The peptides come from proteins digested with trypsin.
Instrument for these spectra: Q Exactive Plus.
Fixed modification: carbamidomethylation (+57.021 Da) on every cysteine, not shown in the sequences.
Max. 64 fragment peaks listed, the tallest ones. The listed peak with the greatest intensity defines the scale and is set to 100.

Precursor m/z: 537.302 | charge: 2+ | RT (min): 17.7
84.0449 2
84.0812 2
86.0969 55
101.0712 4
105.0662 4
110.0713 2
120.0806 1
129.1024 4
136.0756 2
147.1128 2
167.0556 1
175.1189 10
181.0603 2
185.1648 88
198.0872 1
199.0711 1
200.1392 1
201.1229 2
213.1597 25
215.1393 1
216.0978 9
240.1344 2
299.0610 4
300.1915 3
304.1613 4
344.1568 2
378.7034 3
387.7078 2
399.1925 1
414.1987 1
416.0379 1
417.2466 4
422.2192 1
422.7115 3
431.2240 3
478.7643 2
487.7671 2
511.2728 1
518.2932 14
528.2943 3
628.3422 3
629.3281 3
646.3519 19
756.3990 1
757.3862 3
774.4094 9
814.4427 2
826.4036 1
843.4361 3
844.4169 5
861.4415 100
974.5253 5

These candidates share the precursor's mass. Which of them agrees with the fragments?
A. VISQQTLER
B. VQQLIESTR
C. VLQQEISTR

Answer: A

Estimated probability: 0.99
Fragment assignments:
861.4415 y_7
185.1648 a_2
86.0969 imm(L/I)
213.1597 b_2
646.3519 y_5
518.2932 y_4
175.1189 y_1
774.4094 y_6
216.0978 internal-SQ
844.4169 y_7-NH3
974.5253 y_8
304.1613 y_2
101.0712 imm(Q)
417.2466 y_3
843.4361 y_7-H2O
431.2240 y_7++
757.3862 y_6-NH3
629.3281 y_5-NH3
422.7115 y_7-NH3++
300.1915 b_3
528.2943 precursor-H2O++
628.3422 y_5-H2O
378.7034 y_6-H2O++
344.1568 internal-SQQ
201.1229 internal-IS
84.0449 imm(E-H2O)
487.7671 y_8++
387.7078 y_6++
478.7643 y_8-H2O++
422.2192 y_7-H2O++
198.0872 internal-SQ-H2O
756.3990 y_6-H2O
215.1393 internal-TL